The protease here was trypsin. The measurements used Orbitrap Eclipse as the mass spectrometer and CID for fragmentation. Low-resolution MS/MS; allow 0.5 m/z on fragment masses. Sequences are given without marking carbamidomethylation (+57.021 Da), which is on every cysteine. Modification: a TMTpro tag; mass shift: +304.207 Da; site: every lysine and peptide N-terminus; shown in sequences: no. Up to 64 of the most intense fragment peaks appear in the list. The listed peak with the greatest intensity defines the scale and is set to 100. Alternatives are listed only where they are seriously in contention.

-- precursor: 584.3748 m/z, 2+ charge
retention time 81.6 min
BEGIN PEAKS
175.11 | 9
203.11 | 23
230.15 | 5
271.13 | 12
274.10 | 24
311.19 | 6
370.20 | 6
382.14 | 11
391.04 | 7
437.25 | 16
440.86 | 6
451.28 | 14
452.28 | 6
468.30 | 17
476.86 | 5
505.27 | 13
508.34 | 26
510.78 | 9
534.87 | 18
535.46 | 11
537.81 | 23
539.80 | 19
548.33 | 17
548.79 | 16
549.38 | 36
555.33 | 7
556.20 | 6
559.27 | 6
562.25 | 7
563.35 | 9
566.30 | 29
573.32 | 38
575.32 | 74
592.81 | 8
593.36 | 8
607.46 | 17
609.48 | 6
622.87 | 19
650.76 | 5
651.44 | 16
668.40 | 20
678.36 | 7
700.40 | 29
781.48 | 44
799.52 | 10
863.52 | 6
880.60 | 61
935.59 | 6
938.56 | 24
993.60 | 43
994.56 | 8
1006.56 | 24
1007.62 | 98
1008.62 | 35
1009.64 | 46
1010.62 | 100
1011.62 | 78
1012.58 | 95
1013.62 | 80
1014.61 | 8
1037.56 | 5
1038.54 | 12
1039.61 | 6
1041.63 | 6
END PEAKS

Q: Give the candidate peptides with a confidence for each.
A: YSLLVLR 0.99

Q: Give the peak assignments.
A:
ion	m/z
y1	175.11
y2-NH3	271.13
y3-NH3	370.20
b1	468.30
b2	555.33
p-H2O^2	575.32
b3	668.40
y6	700.40
b4	781.48
b5-NH3	863.52
b5	880.60
b6	993.60
b6 iso1	994.56

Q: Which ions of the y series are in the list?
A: y1 and y6.